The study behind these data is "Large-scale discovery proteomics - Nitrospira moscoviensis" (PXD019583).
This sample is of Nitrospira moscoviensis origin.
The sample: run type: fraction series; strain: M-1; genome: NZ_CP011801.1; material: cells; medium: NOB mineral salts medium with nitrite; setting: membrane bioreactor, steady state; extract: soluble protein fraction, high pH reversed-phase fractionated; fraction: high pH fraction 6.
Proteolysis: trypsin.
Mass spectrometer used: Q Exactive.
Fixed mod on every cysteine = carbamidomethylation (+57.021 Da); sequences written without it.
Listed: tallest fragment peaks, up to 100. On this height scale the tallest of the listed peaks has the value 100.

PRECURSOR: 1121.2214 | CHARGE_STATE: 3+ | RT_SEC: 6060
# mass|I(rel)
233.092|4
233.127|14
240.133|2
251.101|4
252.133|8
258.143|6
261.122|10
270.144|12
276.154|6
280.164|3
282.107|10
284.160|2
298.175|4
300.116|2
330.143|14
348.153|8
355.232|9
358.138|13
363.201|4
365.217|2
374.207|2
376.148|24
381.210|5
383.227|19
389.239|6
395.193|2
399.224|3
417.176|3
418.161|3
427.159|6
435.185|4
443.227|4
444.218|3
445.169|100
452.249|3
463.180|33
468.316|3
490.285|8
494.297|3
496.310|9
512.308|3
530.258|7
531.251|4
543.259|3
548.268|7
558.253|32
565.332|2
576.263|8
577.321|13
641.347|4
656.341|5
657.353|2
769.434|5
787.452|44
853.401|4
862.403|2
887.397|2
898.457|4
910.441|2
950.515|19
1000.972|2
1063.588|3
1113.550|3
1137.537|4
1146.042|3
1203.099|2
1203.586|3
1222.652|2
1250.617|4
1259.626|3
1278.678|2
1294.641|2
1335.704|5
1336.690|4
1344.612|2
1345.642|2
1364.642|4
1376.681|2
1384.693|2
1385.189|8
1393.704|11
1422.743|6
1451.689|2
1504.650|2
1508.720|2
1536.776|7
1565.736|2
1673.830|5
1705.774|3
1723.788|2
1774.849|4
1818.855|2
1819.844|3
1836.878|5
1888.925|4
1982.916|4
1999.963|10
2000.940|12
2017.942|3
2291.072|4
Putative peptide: DPYSIPTALICLENTHNSGGGTIYPLSTIEK [99%]
Modifications: only the fixed ones
Monoisotopic mass: 3360.6548 Da
Precursor error: -3.7 ppm
Share of listed intensity explained: 76%
Backbone bonds with an ion: 19 of 30
Neutral mass: 3360.642 Da
Marked peaks: {"233.092": "internal YS-H2O", "233.127": "internal PY-CO", "251.101": "internal YS", "252.133": "internal PTA-H2O", "258.143": "y2-H2O", "261.122": "internal PY", "270.144": "internal PTA", "276.154": "y2", "280.164": "internal SIP-H2O", "298.175": "internal SIP", "348.153": "a3", "358.138": "b3-H2O", "374.207": "internal IYP", "376.148": "b3", "383.227": "internal IPTA", "389.239": "y3", "399.224": "internal SIPT", "435.185": "a4", "445.169": "b4-H2O", "463.180": "b4", "490.285": "y4", "496.310": "internal PTALI", "512.308": "internal PLSTI", "548.268": "a5", "558.253": "b5-H2O", "576.263": "b5", "577.321": "y5", "641.347": "internal PLSTIE", "656.341": "internal PTALIC", "769.434": "y7-H2O", "787.452": "y7", "950.515": "y8", "1000.972": "y19-NH3++", "1063.588": "y9", "1137.537": "y21-NH3++", "1146.042": "y21++", "1250.617": "y23-NH3++", "1278.678": "y12", "1294.641": "y24++", "1335.704": "y13", "1384.693": "y26-H2O++", "1385.189": "y26-NH3++", "1393.704": "y26++", "1422.743": "y14", "1536.776": "y15", "1673.830": "y16", "1888.925": "y18", "1999.963": "y19-H2O", "2000.940": "y19-NH3", "2017.942": "y19", "2291.072": "y21"}